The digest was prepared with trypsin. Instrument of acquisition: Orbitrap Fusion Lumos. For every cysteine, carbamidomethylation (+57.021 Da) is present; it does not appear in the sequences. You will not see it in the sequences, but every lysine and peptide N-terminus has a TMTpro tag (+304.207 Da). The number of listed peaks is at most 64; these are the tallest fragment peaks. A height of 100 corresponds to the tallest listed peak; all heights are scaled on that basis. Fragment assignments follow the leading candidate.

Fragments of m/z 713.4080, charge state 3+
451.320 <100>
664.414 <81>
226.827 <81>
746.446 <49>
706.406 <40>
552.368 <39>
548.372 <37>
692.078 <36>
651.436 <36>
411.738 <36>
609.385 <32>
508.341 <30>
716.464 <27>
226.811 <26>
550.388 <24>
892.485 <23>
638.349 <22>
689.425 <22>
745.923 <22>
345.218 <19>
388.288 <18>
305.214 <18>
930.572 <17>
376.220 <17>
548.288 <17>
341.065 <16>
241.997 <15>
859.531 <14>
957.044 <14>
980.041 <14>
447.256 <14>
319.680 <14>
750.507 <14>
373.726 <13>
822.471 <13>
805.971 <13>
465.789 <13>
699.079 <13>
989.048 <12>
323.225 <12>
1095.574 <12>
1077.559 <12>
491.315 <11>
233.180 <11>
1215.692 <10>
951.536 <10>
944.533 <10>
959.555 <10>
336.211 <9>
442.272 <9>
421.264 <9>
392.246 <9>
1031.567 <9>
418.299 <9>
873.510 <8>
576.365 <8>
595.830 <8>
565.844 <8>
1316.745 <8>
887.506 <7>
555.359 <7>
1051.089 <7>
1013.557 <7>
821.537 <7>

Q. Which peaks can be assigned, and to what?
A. y_1 +K = 451.320; y_2 +T = 552.368; y_3 +H = 689.425; y_3^2 = 345.218; y_4 +G = 746.446; y_4^2 = 373.726; y_5 +L = 859.531; y_6 +A = 930.572; y_6^2 = 465.789; y_8^2 +SI = 565.844; y_10 +AD = 1316.745; b_1 +S = 392.246; b_2 +V = 491.315; b_3 +M[Oxidation] = 638.349; b_5 +LA = 822.471; b_8 +ADS = 1095.574; y_3-H2O^2 = 336.211; y_5-H2O^2 = 421.264; b_7-CH4SO = 944.533; b_8-CH4SO = 1031.567; b_8-H2O = 1077.559; b_10-CH4SO = 1215.692; prec-CH4SO^3 = 692.078; whole tag = 305.214

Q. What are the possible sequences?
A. SVM[Oxidation]LAADSIALGHTK [very high]